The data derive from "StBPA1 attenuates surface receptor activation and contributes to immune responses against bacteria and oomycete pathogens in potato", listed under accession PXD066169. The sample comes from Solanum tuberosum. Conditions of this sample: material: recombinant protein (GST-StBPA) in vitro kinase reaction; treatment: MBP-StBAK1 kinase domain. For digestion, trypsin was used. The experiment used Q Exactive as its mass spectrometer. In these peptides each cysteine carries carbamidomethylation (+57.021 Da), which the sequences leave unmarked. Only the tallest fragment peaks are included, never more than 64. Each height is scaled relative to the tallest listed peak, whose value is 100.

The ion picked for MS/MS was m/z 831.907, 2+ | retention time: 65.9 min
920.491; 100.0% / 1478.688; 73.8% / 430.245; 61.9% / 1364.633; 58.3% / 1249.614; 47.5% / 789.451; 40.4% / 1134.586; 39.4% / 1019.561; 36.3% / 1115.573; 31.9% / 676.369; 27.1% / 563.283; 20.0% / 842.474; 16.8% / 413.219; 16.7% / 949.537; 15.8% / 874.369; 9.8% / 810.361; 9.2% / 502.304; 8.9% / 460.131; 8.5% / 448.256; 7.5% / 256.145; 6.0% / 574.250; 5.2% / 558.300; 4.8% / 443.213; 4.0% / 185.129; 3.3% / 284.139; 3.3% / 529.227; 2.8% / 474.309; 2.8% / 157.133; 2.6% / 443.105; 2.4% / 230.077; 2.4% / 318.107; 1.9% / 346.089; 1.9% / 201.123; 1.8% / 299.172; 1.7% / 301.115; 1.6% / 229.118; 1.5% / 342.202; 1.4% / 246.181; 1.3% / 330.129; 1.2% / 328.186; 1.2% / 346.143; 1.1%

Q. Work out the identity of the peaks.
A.
y2 246.181
y3 448.256
y4 563.283
y5 676.369
y6 789.451
y7 920.491
y8 1019.561
y9 1134.586
y10 1249.614
y11 1364.633
y12 1478.688
b2 185.129
b3 299.172
b5 529.227
b8 874.369
y3-H2O 430.245
a2 157.133
LD-CO internal 201.123
LD internal 229.118
ND internal 230.077
AND internal 301.115
DW[+15.9949] internal 318.107
DDV internal 330.129
LLD internal 342.202
DDD internal 346.089
DVM internal 346.143
NDDD internal 460.131

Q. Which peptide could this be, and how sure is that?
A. LANDDDVMLLDW[+15.9949]VK (0.99)